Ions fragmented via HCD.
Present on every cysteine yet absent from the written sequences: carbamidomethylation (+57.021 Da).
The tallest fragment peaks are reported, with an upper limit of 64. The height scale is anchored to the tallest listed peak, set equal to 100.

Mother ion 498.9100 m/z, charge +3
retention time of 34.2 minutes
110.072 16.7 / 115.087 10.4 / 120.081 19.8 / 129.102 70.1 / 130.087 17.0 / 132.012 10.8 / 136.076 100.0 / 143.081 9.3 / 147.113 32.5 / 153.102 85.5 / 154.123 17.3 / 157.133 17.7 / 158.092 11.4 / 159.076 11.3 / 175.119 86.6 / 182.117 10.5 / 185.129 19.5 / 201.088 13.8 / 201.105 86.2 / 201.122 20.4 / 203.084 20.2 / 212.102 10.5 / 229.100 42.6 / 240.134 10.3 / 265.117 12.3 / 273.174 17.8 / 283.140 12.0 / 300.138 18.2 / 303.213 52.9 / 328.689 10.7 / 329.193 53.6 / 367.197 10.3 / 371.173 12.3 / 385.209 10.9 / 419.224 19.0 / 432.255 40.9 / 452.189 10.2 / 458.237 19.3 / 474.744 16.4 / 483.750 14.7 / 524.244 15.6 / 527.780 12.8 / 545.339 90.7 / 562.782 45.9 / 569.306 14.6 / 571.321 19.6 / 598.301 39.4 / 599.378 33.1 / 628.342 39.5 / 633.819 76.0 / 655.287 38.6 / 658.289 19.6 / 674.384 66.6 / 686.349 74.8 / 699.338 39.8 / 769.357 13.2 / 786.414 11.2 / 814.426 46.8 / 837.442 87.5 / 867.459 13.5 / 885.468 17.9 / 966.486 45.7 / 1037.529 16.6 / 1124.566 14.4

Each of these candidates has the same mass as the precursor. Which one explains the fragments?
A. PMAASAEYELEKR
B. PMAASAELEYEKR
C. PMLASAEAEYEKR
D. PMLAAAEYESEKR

A
Matched fragment ions of the b and y series: 20 for A, 17 for B, 6 for C and 6 for D.

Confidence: 90%
Ions assigned: 136.076 -> immonium Y; 545.339 -> y4; 837.442 -> y6; 175.119 -> y1; 201.105 -> a2; 633.819 -> y11 2+; 674.384 -> y5; 303.213 -> y2; 562.782 -> y9 2+; 966.486 -> y7; 229.100 -> b2; 432.255 -> y3; 699.338 -> y12 2+; 598.301 -> y10 2+; 203.084 -> internal-MA; 658.289 -> b7; 419.224 -> y6 2+; 300.138 -> b3; 273.174 -> y4 2+; 1037.529 -> y8; 474.744 -> y7-H2O 2+; 483.750 -> y7 2+; 1124.566 -> y9; 201.088 -> internal-AE; 371.173 -> b4; 158.092 -> y1-NH3; 159.076 -> internal-AS; 328.689 -> y5-H2O 2+; 115.087 -> internal-AA-CO; 143.081 -> internal-AA